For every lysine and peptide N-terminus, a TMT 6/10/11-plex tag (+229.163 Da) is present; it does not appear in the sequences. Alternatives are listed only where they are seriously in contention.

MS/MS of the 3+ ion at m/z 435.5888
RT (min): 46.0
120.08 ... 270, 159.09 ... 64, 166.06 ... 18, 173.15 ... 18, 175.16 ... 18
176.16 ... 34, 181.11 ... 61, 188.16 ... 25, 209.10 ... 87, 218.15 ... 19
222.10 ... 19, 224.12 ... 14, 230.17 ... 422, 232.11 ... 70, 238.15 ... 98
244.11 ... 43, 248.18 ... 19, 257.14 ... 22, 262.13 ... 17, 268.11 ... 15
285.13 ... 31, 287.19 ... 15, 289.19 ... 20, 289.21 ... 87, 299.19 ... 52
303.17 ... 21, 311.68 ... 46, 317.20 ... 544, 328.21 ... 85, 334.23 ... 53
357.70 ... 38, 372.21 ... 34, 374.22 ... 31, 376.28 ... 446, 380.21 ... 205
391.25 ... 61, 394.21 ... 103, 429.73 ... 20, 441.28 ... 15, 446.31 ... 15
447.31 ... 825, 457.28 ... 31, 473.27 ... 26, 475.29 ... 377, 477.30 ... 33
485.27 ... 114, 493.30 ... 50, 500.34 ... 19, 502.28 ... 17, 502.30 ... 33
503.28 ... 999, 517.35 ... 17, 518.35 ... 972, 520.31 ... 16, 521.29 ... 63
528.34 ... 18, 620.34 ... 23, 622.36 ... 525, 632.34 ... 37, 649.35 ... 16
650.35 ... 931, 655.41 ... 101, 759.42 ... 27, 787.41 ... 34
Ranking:
- SWFHAAK [secure, 99%]
Modifications: only the fixed ones
Formula: C57[13C]8H95N13[15N]2O13
Theoretical neutral mass: 1303.7443 Da
Intensity explained: 84%
Bonds covered: 6 of 6
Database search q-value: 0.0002
Observed mass: 1303.745 Da
Fragment annotation: 503.28 b2; 518.35 y3; 650.35 b3; 447.31 y2; 317.20 b1; 622.36 a3; 376.28 y1; 230.17 whole tag; 475.29 a2; 120.08 imm F; 485.27 b2-H2O; 394.21 b4^2; 655.41 y4; 209.10 int(HA); 289.21 a1; 328.21 y4^2; 159.09 imm W; 181.11 int(HA-CO); 632.34 b3-H2O; 787.41 b4; 285.13 int(FH); 759.42 a4; 257.14 int(FH-CO); 429.73 b5^2; 500.34 y3-H2O

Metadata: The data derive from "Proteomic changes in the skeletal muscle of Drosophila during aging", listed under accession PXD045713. In terms of species, the sample is from Drosophila melanogaster. Recorded for this sample: run type: fraction series; strain: w1118; material: thorax (skeletal muscle), male; mixed conditions: age 1 week and 8 weeks; fraction: 14. The proteins had been digested by trypsin. For these measurements the instrument was Orbitrap Fusion and fragmentation was done by HCD.